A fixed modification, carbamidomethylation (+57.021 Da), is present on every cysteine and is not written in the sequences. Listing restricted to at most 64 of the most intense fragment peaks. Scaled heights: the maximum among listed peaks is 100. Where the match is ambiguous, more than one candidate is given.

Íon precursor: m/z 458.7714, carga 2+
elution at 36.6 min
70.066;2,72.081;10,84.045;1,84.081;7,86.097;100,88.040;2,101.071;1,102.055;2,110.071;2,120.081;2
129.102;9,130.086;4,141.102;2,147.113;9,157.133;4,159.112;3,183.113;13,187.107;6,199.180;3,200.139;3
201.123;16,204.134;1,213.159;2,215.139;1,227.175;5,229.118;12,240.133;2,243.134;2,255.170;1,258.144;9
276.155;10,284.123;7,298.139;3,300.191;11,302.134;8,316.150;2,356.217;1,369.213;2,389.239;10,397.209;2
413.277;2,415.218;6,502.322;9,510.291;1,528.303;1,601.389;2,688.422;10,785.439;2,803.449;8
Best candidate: LDSVLLEK [0.99]
Theoretical neutral mass: 915.5277 Da | Precursor mass error: +0.6 ppm | Cleavages seen: 7 of 7 | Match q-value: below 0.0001 | Protein match: Ribosomal protein (PTTT1_LOCUS25626, A0A8J9X2Z5) | Residues: 4-11 | Neutral mass: 915.528 Da
Assignments: {"86.10": "Imm-L/I", "201.12": "a2", "229.12": "b2", "300.19": "internal SVL", "389.24": "y3", "688.42": "y6", "72.08": "Imm-V", "276.16": "y2", "129.10": "y1-H2O", "147.11": "y1", "502.32": "y4", "258.14": "y2-H2O", "302.13": "internal DSV", "803.45": "y7", "84.08": "Imm-K-NH3", "284.12": "internal DSV-H2O", "415.22": "b4", "187.11": "internal SV", "227.18": "internal LL", "130.09": "y1-NH3", "199.18": "internal LL-CO", "159.11": "internal SV-CO", "298.14": "b3-H2O", "397.21": "b4-H2O", "785.44": "y7-H2O", "601.39": "y5", "243.13": "internal LE", "213.16": "internal VL", "316.15": "b3", "413.28": "internal SVLL", "88.04": "Imm-D", "102.06": "Imm-E", "356.22": "internal LLE", "215.14": "internal LE-CO", "528.30": "b5", "84.05": "Imm-E-H2O", "510.29": "b5-H2O"}

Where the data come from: Source species: Phaeodactylum tricornutum. Sample conditions: material: cells. Peptides were generated by digestion with trypsin. Instrument used: Q Exactive Plus.